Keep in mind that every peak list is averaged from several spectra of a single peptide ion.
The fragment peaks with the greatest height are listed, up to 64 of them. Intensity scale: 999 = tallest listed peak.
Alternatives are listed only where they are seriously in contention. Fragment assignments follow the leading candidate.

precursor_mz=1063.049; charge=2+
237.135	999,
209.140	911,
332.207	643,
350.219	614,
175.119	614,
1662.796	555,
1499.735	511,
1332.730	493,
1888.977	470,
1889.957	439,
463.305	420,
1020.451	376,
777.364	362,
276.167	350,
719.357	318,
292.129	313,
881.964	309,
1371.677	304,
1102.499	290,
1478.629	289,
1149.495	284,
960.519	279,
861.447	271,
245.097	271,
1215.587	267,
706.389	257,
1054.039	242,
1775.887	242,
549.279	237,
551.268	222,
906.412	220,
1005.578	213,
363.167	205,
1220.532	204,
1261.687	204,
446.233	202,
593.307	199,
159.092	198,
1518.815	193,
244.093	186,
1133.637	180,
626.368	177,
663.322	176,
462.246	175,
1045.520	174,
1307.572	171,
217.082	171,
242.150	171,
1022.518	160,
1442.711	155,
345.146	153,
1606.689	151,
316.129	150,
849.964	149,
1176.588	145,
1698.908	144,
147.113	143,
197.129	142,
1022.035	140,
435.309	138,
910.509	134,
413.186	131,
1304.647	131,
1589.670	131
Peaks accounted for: 175.119 y(1), 1102.499 y(9), 1215.587 y(10), 1371.677 y(12), 1442.711 y(13), 1499.735 y(14), 1662.796 y(15), 1775.887 y(16), 1888.977 y(17), 237.135 b(2), 350.219 b(3), 463.305 b(4), 626.368 b(5), 910.509 b(9), 332.207 b(3)-H2O, 1005.578 b(10)-H2O, 209.140 a(2), 435.309 a(4), 1054.039 precursor-H2O^2, 292.129 YGA internal, 1889.957 y(17) 13C
Matches:
1. HVLIYGAGVIGC(cam)EYASIFR, near certain
PTMs: carbamidomethylation on C12
Theoretical neutral mass: 2124.0826 Da
Bond coverage: 9 of 18
Protein match: Soluble pyridine nucleotide transhydrogenase (sthA, P27306)
Residues: 178-196

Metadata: The sample analysed here came from Escherichia coli. Fragment ions were generated by HCD.